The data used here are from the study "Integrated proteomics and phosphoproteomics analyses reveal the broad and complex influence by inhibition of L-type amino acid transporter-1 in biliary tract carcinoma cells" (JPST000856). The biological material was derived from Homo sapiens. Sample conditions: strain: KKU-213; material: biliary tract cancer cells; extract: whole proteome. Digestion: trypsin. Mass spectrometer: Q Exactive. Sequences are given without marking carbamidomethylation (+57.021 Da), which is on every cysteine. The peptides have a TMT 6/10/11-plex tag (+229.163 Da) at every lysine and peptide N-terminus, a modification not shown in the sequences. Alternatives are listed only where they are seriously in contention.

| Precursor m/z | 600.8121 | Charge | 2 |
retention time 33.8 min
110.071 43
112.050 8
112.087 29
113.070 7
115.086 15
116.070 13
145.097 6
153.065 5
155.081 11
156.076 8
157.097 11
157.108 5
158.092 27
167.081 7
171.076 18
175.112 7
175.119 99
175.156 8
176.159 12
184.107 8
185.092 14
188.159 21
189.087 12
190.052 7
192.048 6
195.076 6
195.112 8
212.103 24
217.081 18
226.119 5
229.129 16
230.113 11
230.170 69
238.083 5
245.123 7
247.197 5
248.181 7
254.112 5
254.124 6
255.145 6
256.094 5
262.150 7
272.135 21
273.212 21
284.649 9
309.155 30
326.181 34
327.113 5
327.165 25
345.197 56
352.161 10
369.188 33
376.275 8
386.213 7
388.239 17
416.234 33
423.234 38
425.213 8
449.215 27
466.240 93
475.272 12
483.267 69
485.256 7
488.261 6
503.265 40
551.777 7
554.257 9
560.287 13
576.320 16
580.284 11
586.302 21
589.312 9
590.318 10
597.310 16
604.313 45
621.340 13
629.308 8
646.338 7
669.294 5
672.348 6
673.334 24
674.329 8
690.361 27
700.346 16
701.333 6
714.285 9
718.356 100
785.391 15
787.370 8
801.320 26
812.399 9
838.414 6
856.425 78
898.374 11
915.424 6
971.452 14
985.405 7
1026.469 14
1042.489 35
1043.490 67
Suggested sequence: DASTNPPNR (firm, 99%)
Modifications: only the fixed ones | Precursor mass error: -0.1 ppm | Explained intensity: 56% | From protein: Pericentriolar material 1 protein (PCM1, Q15154) | Location: 155-163 | Order not shown by the fragments: P7-N8
Interpreted peaks: 175.119 is y1 +R | 386.213 is y3 +PN | 483.267 is y4 +P | 597.310 is y5 +N | 785.391 is y7 +ST | 856.425 is y8 +A | 345.197 is b1 +D | 416.234 is b2 +A | 503.265 is b3 +S | 604.313 is b4 +T | 718.356 is b5 +N | 157.108 is y1-H2O | 158.092 is y1-NH3 | 272.135 is y2-NH3 | 369.188 is y3-NH3 | 466.240 is y4-NH3 | 580.284 is y5-NH3 | 838.414 is y8-H2O | 485.256 is b3-H2O | 586.302 is b4-H2O | 700.346 is b5-H2O | 701.333 is b5-NH3 | 388.239 is a2 | 475.272 is a3 | 576.320 is a4 | 690.361 is a5 | 171.076 is internal ST-H2O | 184.107 is internal NP-CO | 189.087 is internal ST | 195.112 is internal PP | 212.103 is internal NP | 309.155 is internal NPP | 112.087 is imm R-NH3 | 230.170 is tag ion